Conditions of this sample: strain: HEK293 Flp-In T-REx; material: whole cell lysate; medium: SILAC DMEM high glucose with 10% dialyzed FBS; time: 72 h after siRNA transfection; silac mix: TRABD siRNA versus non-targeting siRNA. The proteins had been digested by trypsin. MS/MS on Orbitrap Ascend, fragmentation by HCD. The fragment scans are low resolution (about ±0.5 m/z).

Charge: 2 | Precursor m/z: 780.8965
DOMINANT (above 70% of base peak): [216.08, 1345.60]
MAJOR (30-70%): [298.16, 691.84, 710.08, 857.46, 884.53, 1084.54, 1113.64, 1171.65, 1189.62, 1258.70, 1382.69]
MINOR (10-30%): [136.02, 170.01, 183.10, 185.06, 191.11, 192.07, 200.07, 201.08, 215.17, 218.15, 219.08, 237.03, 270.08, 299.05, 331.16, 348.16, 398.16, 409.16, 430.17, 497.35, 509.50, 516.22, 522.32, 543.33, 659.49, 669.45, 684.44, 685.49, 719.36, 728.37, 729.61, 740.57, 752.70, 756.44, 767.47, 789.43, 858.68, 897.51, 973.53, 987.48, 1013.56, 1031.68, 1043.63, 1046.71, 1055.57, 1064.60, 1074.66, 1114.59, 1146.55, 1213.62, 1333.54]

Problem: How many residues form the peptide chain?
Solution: Residues: 13.

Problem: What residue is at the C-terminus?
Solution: Lysine [K].

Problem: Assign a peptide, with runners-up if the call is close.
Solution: [+57.0215]-WKDTDEADLVLAK
Est. probability: 85%

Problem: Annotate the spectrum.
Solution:
y2-H2O+ 200.07
a1+ 216.08
y2+ 218.15
y3+ 331.16
y4+ or y8++ 430.17
y5+ 543.33
y12++ 659.49
y7+ 729.61
y9+ 973.53
y10+ 1074.66
b9-H2O+ 1113.64
b9-H2O+ M+1 1114.59
y11+ 1189.62
b10-NH3+ 1213.62

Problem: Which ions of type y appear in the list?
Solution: y2, y3, y5, y7, y9, y10, y11 and y12.

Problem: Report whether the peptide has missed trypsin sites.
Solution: 1, namely after K2.

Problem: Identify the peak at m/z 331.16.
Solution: The ion y3+ gives the peak at m/z 331.16; it corresponds to the last 3 residues (LAK), charge 1+.

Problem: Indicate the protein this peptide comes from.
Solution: Chromobox protein homolog 5 (CBX5, P45973), residues 142 to 154.